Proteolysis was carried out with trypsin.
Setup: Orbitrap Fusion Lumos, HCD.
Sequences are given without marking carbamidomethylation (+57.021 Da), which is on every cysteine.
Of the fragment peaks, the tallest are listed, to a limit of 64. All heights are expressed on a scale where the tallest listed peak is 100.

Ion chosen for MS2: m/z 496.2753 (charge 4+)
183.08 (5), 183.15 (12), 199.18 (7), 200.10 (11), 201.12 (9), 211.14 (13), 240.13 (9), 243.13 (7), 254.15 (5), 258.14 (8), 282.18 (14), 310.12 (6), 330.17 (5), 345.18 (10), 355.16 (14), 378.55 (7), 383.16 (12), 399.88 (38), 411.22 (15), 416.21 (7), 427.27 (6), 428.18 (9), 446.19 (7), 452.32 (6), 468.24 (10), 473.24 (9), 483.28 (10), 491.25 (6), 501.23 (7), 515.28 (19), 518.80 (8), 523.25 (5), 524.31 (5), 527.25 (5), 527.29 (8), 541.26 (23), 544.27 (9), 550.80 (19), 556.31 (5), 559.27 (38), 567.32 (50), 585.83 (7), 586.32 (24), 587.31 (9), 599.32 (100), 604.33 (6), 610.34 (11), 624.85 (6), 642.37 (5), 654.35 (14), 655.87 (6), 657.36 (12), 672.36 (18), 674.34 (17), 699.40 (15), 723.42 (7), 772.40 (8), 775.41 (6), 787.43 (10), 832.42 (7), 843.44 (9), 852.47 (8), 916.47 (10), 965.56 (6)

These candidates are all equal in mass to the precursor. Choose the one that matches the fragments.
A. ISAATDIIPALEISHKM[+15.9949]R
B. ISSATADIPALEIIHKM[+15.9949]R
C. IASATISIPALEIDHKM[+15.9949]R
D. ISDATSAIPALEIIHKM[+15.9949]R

ISAATDIIPALEISHKM[+15.9949]R, option A. b and y ions matched: 12 for A, 2 for B, 1 for C and 3 for D.

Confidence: 99%
Peaks accounted for: 183.15: IP-CO internal, 201.12: b2+, 211.14: IP internal, 243.13: LE internal, 254.15: b3-H2O+, 282.18: IPA internal, 330.17: TDI internal, 399.88: y10+++, 411.22: PALE internal, 483.28: y8-CH4SO++, 515.28: y8++, 518.80: y9-CH4SO++, 524.31: PALEI internal, 541.26: b6-H2O+, 550.80: y9++, 559.27: b6+, 567.32: y10-CH4SO++, 587.31: y4+, 599.32: y10++, 610.34: y5-CH4SO+, 654.35: b7-H2O+, 655.87: y11++, 672.36: b7+, 674.34: y5+, 723.42: y6-CH4SO+, 787.43: y6+, 852.47: y7-CH4SO+, 916.47: y7+, 965.56: y8-CH4SO+